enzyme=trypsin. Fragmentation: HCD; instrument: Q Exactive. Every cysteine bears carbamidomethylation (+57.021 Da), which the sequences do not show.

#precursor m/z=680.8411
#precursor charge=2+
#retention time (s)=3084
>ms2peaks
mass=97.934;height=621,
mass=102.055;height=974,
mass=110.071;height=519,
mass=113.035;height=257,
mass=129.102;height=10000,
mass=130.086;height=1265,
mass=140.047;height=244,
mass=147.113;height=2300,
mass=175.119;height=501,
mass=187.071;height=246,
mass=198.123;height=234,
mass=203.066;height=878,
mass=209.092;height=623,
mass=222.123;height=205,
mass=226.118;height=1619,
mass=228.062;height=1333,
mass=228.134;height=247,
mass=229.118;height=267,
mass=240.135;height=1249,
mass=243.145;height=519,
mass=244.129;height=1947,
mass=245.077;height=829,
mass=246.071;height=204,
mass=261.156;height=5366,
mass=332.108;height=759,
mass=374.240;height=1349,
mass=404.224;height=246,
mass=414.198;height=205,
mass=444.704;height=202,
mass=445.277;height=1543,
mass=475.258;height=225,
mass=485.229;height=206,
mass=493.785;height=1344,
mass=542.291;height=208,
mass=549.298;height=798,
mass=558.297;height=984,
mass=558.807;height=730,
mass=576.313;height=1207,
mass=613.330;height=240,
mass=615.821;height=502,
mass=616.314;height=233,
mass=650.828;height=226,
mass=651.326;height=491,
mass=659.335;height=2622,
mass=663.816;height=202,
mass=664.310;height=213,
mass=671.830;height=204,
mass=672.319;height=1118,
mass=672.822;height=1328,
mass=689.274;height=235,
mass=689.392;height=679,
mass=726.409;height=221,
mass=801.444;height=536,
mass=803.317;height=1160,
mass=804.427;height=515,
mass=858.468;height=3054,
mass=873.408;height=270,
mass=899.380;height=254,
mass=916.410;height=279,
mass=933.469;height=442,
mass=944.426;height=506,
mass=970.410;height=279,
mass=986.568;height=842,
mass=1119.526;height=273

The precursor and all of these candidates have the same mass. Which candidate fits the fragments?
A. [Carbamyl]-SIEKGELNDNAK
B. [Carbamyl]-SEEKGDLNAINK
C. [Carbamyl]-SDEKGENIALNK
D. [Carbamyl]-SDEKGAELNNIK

Option C.

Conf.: probable, 90%
Peak identities:
| m/z | ion |
|---|---|
| 102.06 | Imm-E |
| 129.10 | y1-H2O |
| 130.09 | y1-NH3 |
| 147.11 | y1 |
| 187.07 | internal GE |
| 228.06 | b2-H2O |
| 228.13 | internal NI |
| 243.15 | y2-H2O |
| 244.13 | y2-NH3 |
| 245.08 | internal DE |
| 246.07 | b2 |
| 261.16 | y2 |
| 374.24 | y3 |
| 414.20 | internal GENI |
| 445.28 | y4 |
| 493.79 | y9(2+) |
| 549.30 | y10-H2O(2+) |
| 615.82 | y11(2+) |
| 671.83 | precursor-H2O(2+) |
| 672.32 | precursor-NH3(2+) |
| 672.82 | precursor-NH3(2+) isotope |
| 689.27 | b6 |
| 801.44 | y7 |
| 803.32 | b7 |
| 858.47 | y8 |
| 899.38 | b8-NH3 |
| 916.41 | b8 |
| 970.41 | b9-NH3 |
| 986.57 | y9 |